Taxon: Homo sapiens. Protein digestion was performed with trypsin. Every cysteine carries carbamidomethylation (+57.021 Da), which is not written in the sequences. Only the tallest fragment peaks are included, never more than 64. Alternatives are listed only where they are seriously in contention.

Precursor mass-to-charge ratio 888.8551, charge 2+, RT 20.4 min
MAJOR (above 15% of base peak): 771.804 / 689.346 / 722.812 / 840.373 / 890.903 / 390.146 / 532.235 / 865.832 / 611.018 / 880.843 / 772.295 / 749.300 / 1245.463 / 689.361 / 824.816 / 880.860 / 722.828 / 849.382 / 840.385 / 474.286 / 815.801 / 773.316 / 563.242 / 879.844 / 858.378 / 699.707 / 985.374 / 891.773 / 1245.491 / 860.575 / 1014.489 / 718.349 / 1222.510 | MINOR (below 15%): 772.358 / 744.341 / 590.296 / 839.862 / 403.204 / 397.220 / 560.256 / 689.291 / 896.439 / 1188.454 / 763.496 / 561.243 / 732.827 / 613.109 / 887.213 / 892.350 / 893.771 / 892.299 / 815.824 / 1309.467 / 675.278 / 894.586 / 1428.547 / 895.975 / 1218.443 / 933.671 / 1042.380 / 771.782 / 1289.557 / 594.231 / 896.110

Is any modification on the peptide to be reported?
Yes, this peptide has phosphorylation on Y9 and phosphorylation on Y13.

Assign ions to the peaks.
mz,ion
390.146,y2 +Y(ph)K
560.256,y4 +GI
675.278,y5 +D
1188.454,y8 +NRY(ph)
1245.463,y9 +G
771.804,y12^2 +PAE
403.204,b4
532.235,b5 +E
815.801,b13^2
1428.547,y11-NH3
839.862,precursor-H3PO4^2
879.844,precursor-H2O^2

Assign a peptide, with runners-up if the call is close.
* YAPAEGNRY(ph)DGIY(ph)K - confident, 99%